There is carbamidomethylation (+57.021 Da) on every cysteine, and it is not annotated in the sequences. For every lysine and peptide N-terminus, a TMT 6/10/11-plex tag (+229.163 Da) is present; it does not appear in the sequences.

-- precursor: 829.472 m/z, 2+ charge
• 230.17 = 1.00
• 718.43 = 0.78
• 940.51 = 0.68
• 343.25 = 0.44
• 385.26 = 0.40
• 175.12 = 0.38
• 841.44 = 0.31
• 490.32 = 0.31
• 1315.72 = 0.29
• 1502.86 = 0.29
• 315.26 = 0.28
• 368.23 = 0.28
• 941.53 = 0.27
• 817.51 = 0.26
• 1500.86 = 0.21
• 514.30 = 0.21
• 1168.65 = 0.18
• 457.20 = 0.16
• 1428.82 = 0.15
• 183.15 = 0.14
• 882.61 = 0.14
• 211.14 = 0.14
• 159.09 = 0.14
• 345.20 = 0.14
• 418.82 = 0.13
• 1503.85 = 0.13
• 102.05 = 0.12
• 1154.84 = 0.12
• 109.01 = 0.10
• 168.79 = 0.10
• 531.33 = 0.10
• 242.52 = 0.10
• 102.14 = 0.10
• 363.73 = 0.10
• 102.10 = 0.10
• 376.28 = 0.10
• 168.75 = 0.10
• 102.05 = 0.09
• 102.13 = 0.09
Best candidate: LFLDVPTEEPLR - 0.99
PTMs: only the fixed ones
Explained intensity: 61%
Bond coverage: 7 of 11
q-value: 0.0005
Protein: GRAM domain-containing protein 2B (Gramd2b, Q5FVG8)
Residues: 128-139
Protein's organism: Rattus norvegicus
Neutral mass: 1656.929 Da
Stretches of unproven order: L3-D4, P6-E8, P10-L11
Identified fragments: y1 at 175.12 | y3 at 385.26 | y4 at 514.30 | y7 at 841.44 | y8 at 940.51 | b1 at 343.25 | b2 at 490.32 | b4 at 718.43 | y3-17 at 368.23 | a1 at 315.26 | internal PL-28 at 183.15 | internal PL at 211.14 | internal PTEE at 457.20 | imm E at 102.05 | tag ion at 230.17

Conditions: Sampled organism(s): Rattus norvegicus. The protease used was trypsin. Data were collected on LTQ Orbitrap Elite.